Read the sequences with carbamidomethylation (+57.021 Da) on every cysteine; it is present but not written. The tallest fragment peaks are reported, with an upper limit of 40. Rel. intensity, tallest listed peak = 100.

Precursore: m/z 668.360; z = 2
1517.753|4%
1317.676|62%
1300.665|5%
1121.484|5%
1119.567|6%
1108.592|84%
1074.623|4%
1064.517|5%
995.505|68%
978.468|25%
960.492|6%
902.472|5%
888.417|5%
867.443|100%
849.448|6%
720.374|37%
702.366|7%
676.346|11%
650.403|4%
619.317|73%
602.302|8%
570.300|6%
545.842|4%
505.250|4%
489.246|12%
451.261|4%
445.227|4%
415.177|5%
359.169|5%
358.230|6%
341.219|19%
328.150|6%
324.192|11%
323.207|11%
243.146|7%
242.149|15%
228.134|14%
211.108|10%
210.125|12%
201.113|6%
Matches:
1. QVLQFTPFAER (99%)
Modified residues: none | Formula: C62H94N16O17 | Calculated mass: 1334.6983 Da | Explained intensity: 73% | Bond coverage: 5 of 10 | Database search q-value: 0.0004 | Precursor neutral mass: 1334.705 Da
Identified fragments:
1517.753|4% "n/a"
1317.676|62% "n/a"
1300.665|5% "n/a"
1121.484|5% "n/a"
1119.567|6% "n/a"
1108.592|84% "y9"
1074.623|4% "n/a"
1064.517|5% "n/a"
995.505|68% "y8"
978.468|25% "y8-NH3"
960.492|6% "n/a"
902.472|5% "n/a"
888.417|5% "n/a"
867.443|100% "y7"
849.448|6% "y7-H2O"
720.374|37% "y6"
702.366|7% "y6-H2O"
676.346|11% "n/a"
650.403|4% "n/a"
619.317|73% "y5"
602.302|8% "y5-NH3"
570.300|6% "n/a"
545.842|4% "n/a"
505.250|4% "y4-NH3"
489.246|12% "y8-H2O²⁺"
451.261|4% "b4-H2O"
445.227|4% "n/a"
415.177|5% "n/a"
359.169|5% "n/a"
358.230|6% "n/a"
341.219|19% "b3"
328.150|6% "n/a"
324.192|11% "b3-NH3"
323.207|11% "b3-H2O"
243.146|7% "n/a"
242.149|15% "n/a"
228.134|14% "b2"
211.108|10% "b2-NH3"
210.125|12% "b2-H2O"
201.113|6% "n/a"

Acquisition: Origin (species): Xenopus laevis. Conditions of this sample: material: chromatin immunoprecipitate from sperm nuclei replicated in egg extract; extract: formaldehyde cross-linked chromatin immunoprecipitation, in-gel tryptic digest. Proteins were proteolysed with trypsin. The mass spectrometer was TripleTOF 4600.